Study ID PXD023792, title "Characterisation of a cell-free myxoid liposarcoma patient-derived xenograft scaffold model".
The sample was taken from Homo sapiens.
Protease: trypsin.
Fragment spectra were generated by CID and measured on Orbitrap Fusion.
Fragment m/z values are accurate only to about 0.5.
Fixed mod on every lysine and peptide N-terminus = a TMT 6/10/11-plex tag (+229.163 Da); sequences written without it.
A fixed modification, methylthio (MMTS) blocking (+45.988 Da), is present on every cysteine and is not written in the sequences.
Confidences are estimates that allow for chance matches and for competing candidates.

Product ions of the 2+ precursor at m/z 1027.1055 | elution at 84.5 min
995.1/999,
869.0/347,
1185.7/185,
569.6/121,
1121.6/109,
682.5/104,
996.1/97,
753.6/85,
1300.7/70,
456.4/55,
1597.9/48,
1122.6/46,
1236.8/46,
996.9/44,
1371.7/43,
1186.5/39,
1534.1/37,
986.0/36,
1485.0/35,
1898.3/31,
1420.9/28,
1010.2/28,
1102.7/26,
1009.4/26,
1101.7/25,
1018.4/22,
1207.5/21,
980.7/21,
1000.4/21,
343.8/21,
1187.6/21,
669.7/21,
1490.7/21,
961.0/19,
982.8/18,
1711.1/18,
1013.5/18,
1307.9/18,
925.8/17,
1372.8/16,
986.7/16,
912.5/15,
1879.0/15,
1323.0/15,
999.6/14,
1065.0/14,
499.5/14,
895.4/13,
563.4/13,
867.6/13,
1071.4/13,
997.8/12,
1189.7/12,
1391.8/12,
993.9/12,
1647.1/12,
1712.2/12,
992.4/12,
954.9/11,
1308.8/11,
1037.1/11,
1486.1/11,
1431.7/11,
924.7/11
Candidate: LIILAN[Deamidated]GGPQALVQIM[Oxidation]R, probability 0.95
PTMs: deamidation on N6 and oxidation on M16
Molecular formula: C89[13C]4H162N23[15N]O25S
Mass error: -0.2 ppm
Explained intensity: 26%
Bonds covered: 5 of 16
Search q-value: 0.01
Protein: Junction plakoglobin (JUP, P14923)
Precursor neutral mass: 2052.196 Da
Stretches of unproven order: L1-I2, G7-R17
Fragment assignments:
1185.7,y11
569.6,b3
682.5,b4
753.6,b5
1300.7,y12
456.4,b2
1597.9,y15
1371.7,y13
1186.5,y11 13C
1485.0,y14
1018.4,p-H2O++
1372.8,y13 13C
1189.7,b10-H2O
1486.1,y14 13C